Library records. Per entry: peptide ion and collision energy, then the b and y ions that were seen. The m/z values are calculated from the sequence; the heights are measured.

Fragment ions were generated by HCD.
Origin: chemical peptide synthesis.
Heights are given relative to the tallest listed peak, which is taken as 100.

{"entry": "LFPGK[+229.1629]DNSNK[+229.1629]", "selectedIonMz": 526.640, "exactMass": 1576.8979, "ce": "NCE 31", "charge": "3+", "data": [[261.160, 6, "b2"], [376.276, 15, "y1"], [490.319, 10, "y2"], [577.351, 10, "y3"], [582.343, 6, "y6++"], [610.854, 13, "y7++"], [659.380, 100, "y8++"], [691.394, 8, "y4"], [806.421, 4, "y5"]]}

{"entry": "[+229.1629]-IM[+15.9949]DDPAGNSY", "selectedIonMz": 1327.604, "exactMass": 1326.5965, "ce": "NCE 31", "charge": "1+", "data": [[343.254, 37, "b1"], [490.290, 9, "b2"], [605.317, 26, "b3"], [608.267, 23, "y6"], [720.344, 100, "b4"], [723.294, 3, "y7"], [817.396, 3, "b5"], [888.433, 11, "b6"], [945.455, 9, "b7"], [1059.498, 14, "b8"], [1146.530, 6, "b9"]]}

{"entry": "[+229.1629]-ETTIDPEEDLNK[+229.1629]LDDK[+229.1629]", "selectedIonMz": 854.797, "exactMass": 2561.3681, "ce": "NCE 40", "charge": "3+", "data": [[359.213, 33, "b1"], [360.210, 4, "y4++"], [376.276, 56, "y1"], [460.260, 22, "b2"], [491.303, 32, "y2"], [538.839, 4, "y5++"], [561.308, 34, "b3"], [595.861, 5, "y6++"], [606.330, 14, "y3"], [652.403, 15, "y7++"], [674.392, 15, "b4"], [709.916, 3, "y8++"], [719.414, 14, "y4"], [774.438, 4, "y9++"], [789.419, 100, "b5"], [886.472, 1, "b6"], [887.485, 28, "y11++"], [922.488, 3, "b12++"], [944.999, 1, "y12++"], [1001.541, 2, "y13++"], [1015.515, 5, "b7"], [1076.672, 3, "y5"], [1094.057, 3, "b15++"], [1144.557, 2, "b8"], [1190.714, 3, "y6"], [1259.584, 8, "b9"], [1303.799, 2, "y7"], [1372.668, 1, "b10"], [1418.826, 1, "y8"], [1773.964, 2, "y11"]]}

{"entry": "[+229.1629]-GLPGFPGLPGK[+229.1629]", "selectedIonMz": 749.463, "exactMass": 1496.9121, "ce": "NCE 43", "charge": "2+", "data": [[287.192, 67, "b1"], [376.276, 18, "y1"], [400.276, 58, "b2"], [433.297, 6, "y2"], [497.328, 3, "b3"], [530.350, 100, "y3"], [554.350, 20, "b4"], [643.434, 6, "y4"], [700.456, 5, "y5"], [701.418, 15, "b5"], [797.508, 27, "y6"], [855.493, 8, "b7"], [944.577, 2, "y7"], [968.577, 4, "b8"], [1098.651, 5, "y9"]]}

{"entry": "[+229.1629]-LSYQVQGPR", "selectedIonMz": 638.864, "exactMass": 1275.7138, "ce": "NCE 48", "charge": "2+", "data": [[175.119, 42, "y1"], [272.172, 26, "y2"], [329.193, 28, "y3"], [343.254, 62, "b1"], [430.286, 100, "b2"], [457.252, 18, "y4"], [556.320, 13, "y5"], [593.350, 71, "b3"], [684.379, 7, "y6"], [721.408, 73, "b4"], [820.477, 10, "b5"], [847.442, 8, "y7"], [934.474, 15, "y8"], [948.535, 2, "b6"]]}

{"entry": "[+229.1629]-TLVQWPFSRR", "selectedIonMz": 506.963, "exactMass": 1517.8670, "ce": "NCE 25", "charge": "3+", "data": [[175.119, 27, "y1"], [331.220, 4, "y2"], [331.690, 51, "y5++"], [418.252, 4, "y3"], [424.730, 14, "y6++"], [444.302, 17, "b2"], [488.759, 4, "y7++"], [538.293, 2, "y8++"], [543.370, 40, "b3"], [565.320, 10, "y4"], [594.835, 4, "y9++"], [662.373, 56, "y5"], [671.429, 100, "b4"], [672.885, 28, "b9++"], [848.453, 5, "y6"], [857.508, 28, "b5"]]}

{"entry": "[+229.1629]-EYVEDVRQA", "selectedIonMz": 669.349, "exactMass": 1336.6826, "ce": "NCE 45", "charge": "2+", "data": [[218.114, 11, "y2"], [359.213, 44, "b1"], [374.215, 7, "y3"], [473.283, 100, "y4"], [522.276, 41, "b2"], [560.795, 3, "b7++"], [588.310, 6, "y5"], [621.345, 30, "b3"], [717.353, 3, "y6"], [750.387, 20, "b4"], [865.414, 65, "b5"], [979.484, 7, "y8"]]}

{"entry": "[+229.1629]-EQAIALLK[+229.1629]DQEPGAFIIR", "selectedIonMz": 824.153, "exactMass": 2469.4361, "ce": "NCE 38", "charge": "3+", "data": [[175.119, 71, "y1"], [288.203, 11, "y2"], [359.213, 49, "b1"], [401.287, 6, "y3"], [487.271, 38, "b2"], [548.355, 5, "y4"], [558.308, 48, "b3"], [619.393, 4, "y5"], [663.431, 34, "b8++"], [671.393, 40, "b4"], [676.414, 4, "y6"], [720.945, 85, "b9++"], [742.430, 42, "b5"], [751.930, 15, "y11++"], [773.467, 100, "y7"], [784.974, 23, "b10++"], [808.472, 13, "y12++"], [849.496, 68, "b11++"], [855.514, 26, "b6"], [865.014, 10, "y13++"], [898.022, 2, "b12++"], [900.533, 17, "y14++"], [902.509, 12, "y8"], [926.533, 8, "b13++"], [957.075, 9, "y15++"], [962.051, 25, "b14++"], [968.598, 11, "b7"], [992.593, 9, "y16++"], [1030.568, 41, "y9"], [1035.585, 23, "b15++"], [1056.623, 10, "y17++"], [1092.127, 10, "b16++"], [1145.595, 17, "y10"], [1148.669, 11, "b17++"], [1502.853, 4, "y11"]]}

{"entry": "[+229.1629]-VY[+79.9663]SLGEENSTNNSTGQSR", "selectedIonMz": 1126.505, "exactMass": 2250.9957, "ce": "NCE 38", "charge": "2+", "data": [[175.119, 35, "y1"], [262.151, 17, "y2"], [329.239, 100, "b1"], [390.210, 7, "y3"], [447.231, 25, "y4"], [548.279, 18, "y5"], [572.268, 41, "b2"], [635.311, 21, "y6"], [659.300, 34, "b3"], [772.384, 31, "b4"], [829.406, 20, "b5"], [863.397, 12, "y8"], [958.448, 29, "b6"], [964.444, 15, "y9"], [1051.476, 17, "y10"], [1165.519, 24, "y11"], [1201.534, 12, "b8"], [1294.562, 16, "y12"], [1423.604, 6, "y13"], [1480.626, 25, "y14"], [1593.710, 6, "y15"], [1617.699, 3, "b12"], [1680.742, 11, "y16"]]}